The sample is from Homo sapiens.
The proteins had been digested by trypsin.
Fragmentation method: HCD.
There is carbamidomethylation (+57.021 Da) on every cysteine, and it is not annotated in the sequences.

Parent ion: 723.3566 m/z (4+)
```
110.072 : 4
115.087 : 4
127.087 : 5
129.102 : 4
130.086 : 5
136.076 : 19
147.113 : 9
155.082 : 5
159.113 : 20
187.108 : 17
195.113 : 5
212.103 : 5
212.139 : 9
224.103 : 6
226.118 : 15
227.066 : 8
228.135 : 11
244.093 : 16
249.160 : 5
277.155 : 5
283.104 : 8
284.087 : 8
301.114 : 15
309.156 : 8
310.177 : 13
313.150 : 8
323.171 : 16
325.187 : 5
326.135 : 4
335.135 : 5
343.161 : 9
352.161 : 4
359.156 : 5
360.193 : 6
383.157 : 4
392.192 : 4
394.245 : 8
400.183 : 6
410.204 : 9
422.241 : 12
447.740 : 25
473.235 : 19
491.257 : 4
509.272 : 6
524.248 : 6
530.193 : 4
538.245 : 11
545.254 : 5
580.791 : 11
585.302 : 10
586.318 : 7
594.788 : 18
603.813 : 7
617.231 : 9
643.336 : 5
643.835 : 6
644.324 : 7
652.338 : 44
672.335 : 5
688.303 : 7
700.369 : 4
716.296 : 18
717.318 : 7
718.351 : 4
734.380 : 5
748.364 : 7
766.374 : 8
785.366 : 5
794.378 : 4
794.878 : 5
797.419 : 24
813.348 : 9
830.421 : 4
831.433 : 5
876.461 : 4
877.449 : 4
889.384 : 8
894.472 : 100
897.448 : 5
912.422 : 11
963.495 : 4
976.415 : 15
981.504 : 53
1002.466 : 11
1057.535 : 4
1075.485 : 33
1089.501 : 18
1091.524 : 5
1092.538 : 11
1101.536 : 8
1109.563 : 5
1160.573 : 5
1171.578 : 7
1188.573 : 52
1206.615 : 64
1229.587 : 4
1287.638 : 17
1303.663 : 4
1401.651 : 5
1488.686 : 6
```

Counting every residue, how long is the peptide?
Length: 26 residues.

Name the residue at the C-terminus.
Lysine, i.e. K.

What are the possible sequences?
1. VSGDYGHPVYIVQDGPPQSPPNIYYK (confidence 0.99)

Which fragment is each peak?
y1 (147.113), y2 (310.177), y3 (473.235), y4 (586.318), y5 (700.369), y6 (797.419), y7 (894.472), y7++ (447.740), y8 (981.504), y8++ (491.257), y9 (1109.563), y10 (1206.615), y10++ (603.813), y11 (1303.663), y11++ (652.338), b2 (187.108), b4 (359.156), b7 (716.296), b8 (813.348), b9 (912.422), b10 (1075.485), b10++ (538.245), b11 (1188.573), b11++ (594.788), b12 (1287.638), b12++ (644.324), b15++ (794.378), y1-H2O (129.102), y1-NH3 (130.086), y7-NH3 (877.449), y8-H2O (963.495), y9-NH3 (1092.538), y11-H2O++ (643.336), y12-NH3++ (672.335), b3-H2O (226.118), b15-H2O++ (785.366), a2 (159.113), a7 (688.303), a11 (1160.573), internal GP-CO (127.087), internal GP (155.082), internal PP (195.113), internal PN (212.103), internal VQ (228.135), internal QD (244.093), internal YI-CO (249.160), internal YI (277.155), internal QDG (301.114), internal PPN (309.156), internal PQS (313.150), internal PPQ (323.171), internal PNI (325.187), internal VQD (343.161), internal PVY (360.193), internal VQDG (400.183), internal PPQS (410.204), internal PPNI (422.241), internal PPNIY (585.302), internal PPNIYY (748.364), imm(H) (110.072), imm(Y) (136.076), y11-H2O++ iso1 (643.835), b15++ iso1 (794.878)

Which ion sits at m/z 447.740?
The ion at m/z 447.740 is y7++, corresponding to the last 7 residues (PPNIYYK), charge 2+.

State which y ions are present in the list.
y1, y2, y3, y4, y5, y6, y7, y8, y9, y10 and y11.